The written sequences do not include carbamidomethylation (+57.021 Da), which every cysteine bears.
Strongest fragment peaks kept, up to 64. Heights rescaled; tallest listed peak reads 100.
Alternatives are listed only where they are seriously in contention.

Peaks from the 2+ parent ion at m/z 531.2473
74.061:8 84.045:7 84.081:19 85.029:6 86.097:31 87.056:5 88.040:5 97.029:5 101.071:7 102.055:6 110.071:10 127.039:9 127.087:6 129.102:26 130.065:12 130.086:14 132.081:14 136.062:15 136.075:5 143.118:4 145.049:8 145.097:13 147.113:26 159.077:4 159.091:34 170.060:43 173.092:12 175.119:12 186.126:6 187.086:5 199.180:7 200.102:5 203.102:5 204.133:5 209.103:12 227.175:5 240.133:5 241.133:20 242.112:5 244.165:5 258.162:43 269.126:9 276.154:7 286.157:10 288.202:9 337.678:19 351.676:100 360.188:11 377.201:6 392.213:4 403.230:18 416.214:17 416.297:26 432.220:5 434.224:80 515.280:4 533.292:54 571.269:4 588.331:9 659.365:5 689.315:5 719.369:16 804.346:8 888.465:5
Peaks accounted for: 84.045 = immonium E-H2O, 86.097 = immonium L/I, 88.040 = immonium D, 101.071 = immonium Q, 102.055 = immonium E, 175.119 = y1, 240.133 = b3-H2O, 432.220 = y4, 689.315 = y6, 804.346 = y7
Putative peptide: SGLDEQGEAR [0.65]; or GSLDEAGAEGR [0.05]; or something unlisted [0.30]
More than one sequence is compatible with the scan.

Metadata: This sample is of Mus musculus origin. The sample: genotype: wild type. The sample was digested using trypsin. Tandem mass spectra were obtained on Q Exactive Plus by means of HCD fragmentation.